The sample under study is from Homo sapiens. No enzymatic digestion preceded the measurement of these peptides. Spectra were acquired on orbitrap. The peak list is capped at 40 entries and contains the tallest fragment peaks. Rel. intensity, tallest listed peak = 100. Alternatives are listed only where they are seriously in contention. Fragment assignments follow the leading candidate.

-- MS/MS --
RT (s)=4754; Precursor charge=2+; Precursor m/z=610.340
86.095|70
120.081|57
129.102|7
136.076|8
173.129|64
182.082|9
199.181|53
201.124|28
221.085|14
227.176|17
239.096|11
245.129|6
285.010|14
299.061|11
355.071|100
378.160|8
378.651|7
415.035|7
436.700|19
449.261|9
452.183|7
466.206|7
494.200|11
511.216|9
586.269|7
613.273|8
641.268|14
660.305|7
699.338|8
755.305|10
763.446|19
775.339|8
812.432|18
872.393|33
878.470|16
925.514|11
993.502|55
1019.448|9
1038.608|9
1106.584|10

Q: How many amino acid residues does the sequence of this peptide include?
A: Residue count: 10.

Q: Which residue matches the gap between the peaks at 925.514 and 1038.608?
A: Measured gap 113.094 versus residue mass 113.084: a match to leucine or isoleucine (L/I).

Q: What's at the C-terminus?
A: Y = tyrosine.

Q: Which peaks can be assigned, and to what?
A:
- 182.082: y1 +Y
- 763.446: y6
- 878.470: y7 +D
- 993.502: y8 +D
- 1106.584: y9 +L
- 227.176: b2 +LL
- 812.432: b7
- 925.514: b8 +L
- 1038.608: b9 +L
- 199.181: a2
- 86.095: immonium L/I
- 136.076: immonium Y

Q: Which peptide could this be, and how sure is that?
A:
  LLDDAQRLLY	0.99